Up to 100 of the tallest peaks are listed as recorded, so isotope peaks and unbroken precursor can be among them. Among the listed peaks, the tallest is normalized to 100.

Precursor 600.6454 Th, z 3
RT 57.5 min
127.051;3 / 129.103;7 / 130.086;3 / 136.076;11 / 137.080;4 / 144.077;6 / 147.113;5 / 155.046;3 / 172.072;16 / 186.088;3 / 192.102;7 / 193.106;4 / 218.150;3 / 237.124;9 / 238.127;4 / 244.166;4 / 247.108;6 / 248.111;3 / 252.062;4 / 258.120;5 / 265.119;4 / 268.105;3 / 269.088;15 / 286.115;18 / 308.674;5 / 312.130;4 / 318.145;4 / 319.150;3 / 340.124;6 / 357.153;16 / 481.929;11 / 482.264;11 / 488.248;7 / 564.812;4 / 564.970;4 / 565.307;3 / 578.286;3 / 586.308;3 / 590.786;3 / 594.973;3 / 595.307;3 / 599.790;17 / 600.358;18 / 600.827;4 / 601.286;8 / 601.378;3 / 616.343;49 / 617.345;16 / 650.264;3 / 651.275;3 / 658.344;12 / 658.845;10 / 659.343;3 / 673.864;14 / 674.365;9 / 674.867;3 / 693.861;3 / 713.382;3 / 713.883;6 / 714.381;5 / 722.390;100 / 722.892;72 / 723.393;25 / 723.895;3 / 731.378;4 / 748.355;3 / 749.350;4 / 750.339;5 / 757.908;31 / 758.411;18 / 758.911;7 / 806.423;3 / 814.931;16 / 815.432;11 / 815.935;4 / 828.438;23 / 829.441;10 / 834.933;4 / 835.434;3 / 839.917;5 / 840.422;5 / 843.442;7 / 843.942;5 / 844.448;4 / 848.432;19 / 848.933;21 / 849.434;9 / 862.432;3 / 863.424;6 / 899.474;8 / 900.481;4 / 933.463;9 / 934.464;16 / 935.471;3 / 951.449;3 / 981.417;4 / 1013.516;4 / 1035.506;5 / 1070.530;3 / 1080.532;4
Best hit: NGNAPFAQRIDPSREK
Probability correct: 99%
Mods: none; Calculated monoisotopic mass: 1798.9074 Da; Mass error: +3.8 ppm; Intensity explained: 58%; Bond coverage: 8 of 15; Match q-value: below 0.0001; Protein match: Cytochrome c oxidase assembly factor 3 homolog, mitochondrial (Coa3, Q9D2R6); Location: 14-29; Observed mass: 1798.914 Da
Ion assignments: y1 (147.113), y5 (616.343), y5++ (308.674), y9++ (564.812), y11++ (673.864), y12++ (722.390), y13++ (757.908), y14++ (814.931), y15++ (843.442), b2 (172.072), b3 (286.115), b4 (357.153), y1-H2O (129.103), y1-NH3 (130.086), y12-H2O++ (713.382), y12-NH3++ (713.883), y14-NH3++ (806.423), y15-NH3++ (834.933), b2-NH3 (155.046), b3-H2O (268.105), b3-NH3 (269.088), b4-NH3 (340.124), a2 (144.077), a3 (258.120), parent-NH3+++ (594.973), internal-NA (186.088), parent-NH3+++ 13C (595.307), y5 13C (617.345), y11++ 13C (674.365), y11++ 13C2 (674.867), y12-NH3++ 13C (714.381), y12++ 13C (722.892), y12++ 13C2 (723.393), y12++ 13C3 (723.895), y13++ 13C (758.411), y13++ 13C2 (758.911), y14++ 13C (815.432), y14++ 13C2 (815.935), y15-NH3++ 13C (835.434), y15++ 13C (843.942), y15++ 13C2 (844.448)

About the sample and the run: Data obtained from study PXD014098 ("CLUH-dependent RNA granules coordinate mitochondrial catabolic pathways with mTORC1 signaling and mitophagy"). The sample was prepared from Mus musculus. Sample details: material: primary hepatocytes; genotype: liver-specific Cluh knockout. Peptides were produced with trypsin as the protease. The measurements used Q Exactive as the mass spectrometer and HCD for fragmentation.